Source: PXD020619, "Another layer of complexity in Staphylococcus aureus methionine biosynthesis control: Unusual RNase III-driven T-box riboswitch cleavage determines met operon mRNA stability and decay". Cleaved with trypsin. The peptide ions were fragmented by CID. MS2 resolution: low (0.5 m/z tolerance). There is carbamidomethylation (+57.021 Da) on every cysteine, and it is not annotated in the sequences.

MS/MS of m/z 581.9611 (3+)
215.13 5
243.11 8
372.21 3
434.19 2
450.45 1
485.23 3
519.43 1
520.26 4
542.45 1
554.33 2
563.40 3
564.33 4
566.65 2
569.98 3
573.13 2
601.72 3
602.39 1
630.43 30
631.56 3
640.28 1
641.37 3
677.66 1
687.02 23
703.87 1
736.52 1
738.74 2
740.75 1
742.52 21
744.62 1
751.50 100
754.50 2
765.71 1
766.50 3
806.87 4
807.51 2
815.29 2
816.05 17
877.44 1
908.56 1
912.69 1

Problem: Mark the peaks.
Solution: 641.37 [y5], 434.19 [y7^2+], 520.26 [y9^2+], 601.72 [y10^2+], 630.43 [y11^2+], 687.02 [y12^2+], 751.50 [y13^2+], 816.05 [y14^2+], 243.11 [b2], 372.21 [b3], 485.23 [b4], 877.44 [b8], 742.52 [y13-H2O^2+], 215.13 [a2]

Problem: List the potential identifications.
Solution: LEELGYGDLISHFDK[Label:13C(6)15N(2)]
Match probability: 0.99
Other contenders: nothing close

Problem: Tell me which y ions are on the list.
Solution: y5, y7, y9, y10, y11, y12, y13 and y14.

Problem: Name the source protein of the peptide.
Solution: Peptide methionine sulfoxide reductase MsrB (msrB, A6QGX4), residues 128 to 142.

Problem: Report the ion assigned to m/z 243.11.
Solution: The ion at m/z 243.11 is b2, corresponding to the first 2 residues (LE), charge 1+.

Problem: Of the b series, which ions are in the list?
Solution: b2, b3, b4 and b8.